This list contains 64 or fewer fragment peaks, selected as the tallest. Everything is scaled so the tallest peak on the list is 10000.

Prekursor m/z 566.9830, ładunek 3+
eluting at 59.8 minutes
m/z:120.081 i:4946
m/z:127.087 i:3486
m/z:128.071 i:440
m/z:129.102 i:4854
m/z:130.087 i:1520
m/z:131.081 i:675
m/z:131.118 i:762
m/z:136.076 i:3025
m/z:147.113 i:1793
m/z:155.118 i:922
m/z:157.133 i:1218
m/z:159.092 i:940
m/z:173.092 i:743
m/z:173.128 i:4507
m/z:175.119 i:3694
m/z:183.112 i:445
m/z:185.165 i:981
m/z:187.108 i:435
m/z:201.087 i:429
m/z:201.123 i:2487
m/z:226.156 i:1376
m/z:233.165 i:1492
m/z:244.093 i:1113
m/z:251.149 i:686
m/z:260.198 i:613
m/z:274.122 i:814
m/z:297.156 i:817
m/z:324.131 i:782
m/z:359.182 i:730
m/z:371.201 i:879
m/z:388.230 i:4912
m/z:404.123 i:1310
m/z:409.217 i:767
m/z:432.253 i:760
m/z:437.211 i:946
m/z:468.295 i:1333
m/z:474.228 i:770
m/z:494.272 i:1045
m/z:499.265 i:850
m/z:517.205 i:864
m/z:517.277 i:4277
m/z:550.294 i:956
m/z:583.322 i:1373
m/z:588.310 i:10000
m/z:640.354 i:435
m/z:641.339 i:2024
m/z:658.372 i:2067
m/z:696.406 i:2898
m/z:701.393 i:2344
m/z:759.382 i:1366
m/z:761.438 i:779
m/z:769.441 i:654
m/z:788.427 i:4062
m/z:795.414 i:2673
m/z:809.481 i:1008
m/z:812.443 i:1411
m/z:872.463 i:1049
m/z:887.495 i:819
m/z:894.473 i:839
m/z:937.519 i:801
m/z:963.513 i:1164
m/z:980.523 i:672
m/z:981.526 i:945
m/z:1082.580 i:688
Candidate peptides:
1) SLVHGFK(+43.01)VSIAEGGVR, 90%
Modified residues: carbamylation on K7; Elemental formula: C75H123N23O22; Explained intensity: 53%; Backbone bonds with an ion: 10 of 15; Protein: Phosphate carrier protein, mitochondrial (DPMN_000466, A0A9D4MIA6); Position in protein: 78-93; Protein's organism: Dreissena polymorpha; Observed mass: 1697.927 Da; Stretches of unproven order: S1-L2, V3-G5, G13-V15
Assigned peaks: immonium F = 120.081, internal AE-CO = 173.092, a2 = 173.128, y1 = 175.119, b2-H2O = 183.112, internal VS = 187.108, internal AE = 201.087, b2 = 201.123, internal EGG = 244.093, y4-NH3 = 371.201, y4 = 388.230, b5 = 494.272, y5-H2O = 499.265, y5 = 517.277, b11-NH3++ = 583.322, y6 = 588.310, b6 = 641.339, y7 = 701.393, y8 = 788.427, b7-NH3 = 795.414, b7 = 812.443, y9 = 887.495, b9-H2O = 980.523

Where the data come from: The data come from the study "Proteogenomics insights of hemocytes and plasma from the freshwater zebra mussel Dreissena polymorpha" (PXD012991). Species of origin: Dreissena polymorpha. The protein sample was treated with trypsin for digestion. The instrument used was Q Exactive.